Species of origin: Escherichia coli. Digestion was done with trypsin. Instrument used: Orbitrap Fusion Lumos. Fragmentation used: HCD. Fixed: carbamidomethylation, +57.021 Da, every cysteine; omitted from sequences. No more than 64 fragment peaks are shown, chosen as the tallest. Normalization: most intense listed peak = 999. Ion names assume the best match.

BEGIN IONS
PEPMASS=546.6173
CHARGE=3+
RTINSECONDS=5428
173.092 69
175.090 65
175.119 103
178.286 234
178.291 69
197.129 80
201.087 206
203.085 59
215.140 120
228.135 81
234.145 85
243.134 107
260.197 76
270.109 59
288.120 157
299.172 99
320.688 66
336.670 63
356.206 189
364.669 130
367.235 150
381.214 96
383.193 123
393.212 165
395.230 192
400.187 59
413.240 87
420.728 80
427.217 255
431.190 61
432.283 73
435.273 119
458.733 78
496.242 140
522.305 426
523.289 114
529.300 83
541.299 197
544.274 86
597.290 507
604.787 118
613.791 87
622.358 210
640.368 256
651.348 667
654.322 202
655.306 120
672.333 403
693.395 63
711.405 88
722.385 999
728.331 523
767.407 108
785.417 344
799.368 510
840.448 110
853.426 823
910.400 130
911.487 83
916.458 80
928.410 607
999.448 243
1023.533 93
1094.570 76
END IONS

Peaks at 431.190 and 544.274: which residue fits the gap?
Gap of 113.084 observed, consistent with residue mass 113.084 for leucine or isoleucine (L/I).

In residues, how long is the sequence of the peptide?
It contains 16 residues.

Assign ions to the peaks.
173.09  int TA
175.09  int MA-CO
175.12  y1+
201.09  int AE
203.09  int MA
270.11  int AES-H2O
288.12  int AES
427.22  y7++
431.19  b5+
435.27  y3+
522.31  y4+
544.27  b6+
651.35  y5+
654.32  b8-H2O+
655.31  b8-NH3+
672.33  b8+
722.39  y6+
767.41  b9-H2O+
785.42  b9+
853.43  y7+
916.46  b10+
1023.53  y9+
1094.57  y10+

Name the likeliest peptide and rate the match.
NGSTAIAGIMAESFLR [0.99]
Likely also present: ELAVQVAEAMTDFSK/3 at m/z 546.94, with y2+ 234.15, b2+ 243.13, y3+ 381.21, b4+ 413.24, y4+ 496.24, b5+ 541.30, y5+ 597.29, b6+ 640.37, b7+ 711.41, y6+ 728.33, y7+ 799.37, b8+ 840.45, b9+ 911.49, y8+ 928.41, y9+ 999.45